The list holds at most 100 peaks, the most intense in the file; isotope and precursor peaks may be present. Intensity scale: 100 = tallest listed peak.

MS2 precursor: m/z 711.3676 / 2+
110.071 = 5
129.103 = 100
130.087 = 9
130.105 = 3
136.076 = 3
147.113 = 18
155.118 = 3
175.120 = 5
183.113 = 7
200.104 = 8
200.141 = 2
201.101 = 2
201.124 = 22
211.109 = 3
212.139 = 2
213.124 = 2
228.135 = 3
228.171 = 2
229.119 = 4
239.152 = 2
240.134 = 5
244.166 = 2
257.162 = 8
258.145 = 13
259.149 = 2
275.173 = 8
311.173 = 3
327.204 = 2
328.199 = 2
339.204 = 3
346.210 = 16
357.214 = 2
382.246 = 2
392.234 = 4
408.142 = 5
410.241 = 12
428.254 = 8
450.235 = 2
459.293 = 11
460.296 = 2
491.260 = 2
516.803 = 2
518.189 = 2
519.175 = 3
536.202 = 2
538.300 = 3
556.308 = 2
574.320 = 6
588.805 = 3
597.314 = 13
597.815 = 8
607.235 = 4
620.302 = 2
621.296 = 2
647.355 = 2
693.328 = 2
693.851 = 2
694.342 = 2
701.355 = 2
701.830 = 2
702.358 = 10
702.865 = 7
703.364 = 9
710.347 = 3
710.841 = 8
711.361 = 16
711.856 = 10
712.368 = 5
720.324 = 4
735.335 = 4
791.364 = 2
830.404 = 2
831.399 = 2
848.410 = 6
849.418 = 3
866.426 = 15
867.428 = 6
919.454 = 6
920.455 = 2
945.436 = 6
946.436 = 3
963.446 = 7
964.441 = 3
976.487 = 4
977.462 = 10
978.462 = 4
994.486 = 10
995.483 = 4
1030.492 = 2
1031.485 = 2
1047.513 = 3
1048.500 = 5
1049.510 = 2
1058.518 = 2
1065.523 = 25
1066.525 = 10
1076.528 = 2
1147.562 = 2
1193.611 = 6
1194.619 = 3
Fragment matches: y1 +K at 147.113; y2 +Q at 275.173; y3 +A at 346.210; y4 +I at 459.293; y5 +D at 574.320; y7 +YE at 866.426; y8 +Q at 994.486; y9 +A at 1065.523; y10 +K at 1193.611; y10^2 at 597.314; b2 +EV at 229.119; b3 +K at 357.214; b4 +A at 428.254; b5 +Q at 556.308; b7 +YE at 848.410; b8 +D at 963.446; b9 +I at 1076.528; b10 +A at 1147.562; y1-18 at 129.103; y1-17 at 130.087; y2-18 at 257.162; y2-17 at 258.145; y3-18 at 328.199; y8-18 at 976.487; y8-17 at 977.462; y9-18 at 1047.513; y9-17 at 1048.500; y10-17^2 at 588.805; b2-18 at 211.109; b3-18 at 339.204; b4-18 at 410.241; b5-18 at 538.300; b6-18 at 701.355; b7-18 at 830.404; b8-18 at 945.436; b9-18 at 1058.518; a2 at 201.124; parent-18^2 at 702.358; int(AQ) at 200.104; int(KA) at 200.141; int(VK) at 228.171; int(YED) at 408.142; int(KAQY) at 491.260; int(QYED) at 536.202; imm(Y) at 136.076; y1-18 M+1 at 130.105; y2-17 M+1 at 259.149; y4 M+1 at 460.296; y10^2 M+1 at 597.815; parent-18^2 M+1 at 702.865; parent-18^2 M+2 at 703.364; b7 M+1 at 849.418; y7 M+1 at 867.428; b8-18 M+1 at 946.436; y8-17 M+1 at 978.462; y8 M+1 at 995.483; y9-17 M+1 at 1049.510; y9 M+1 at 1066.525; y10 M+1 at 1194.619
Ranked matches: {"EVKAQYEDIAQK": "high, 99%"}
Molecular formula: C62H100N16O22 | Intensity explained: 77% | Bond coverage: 9 of 11 | Observed mass: 1420.721 Da | Order not fixed by the main ion series: E1-V2, Y6-E7

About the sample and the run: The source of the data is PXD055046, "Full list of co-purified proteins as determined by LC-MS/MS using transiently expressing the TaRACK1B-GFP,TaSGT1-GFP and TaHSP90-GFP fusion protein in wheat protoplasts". Source species: Triticum aestivum. The sample: material: protoplasts; genotype: transient expression of TaSGT1-GFP; treatment: bait TaSGT1-GFP; time: 16 h after transfection; extract: immunoprecipitation eluate. Protein digestion was performed with trypsin. Peptide fragmentation: HCD.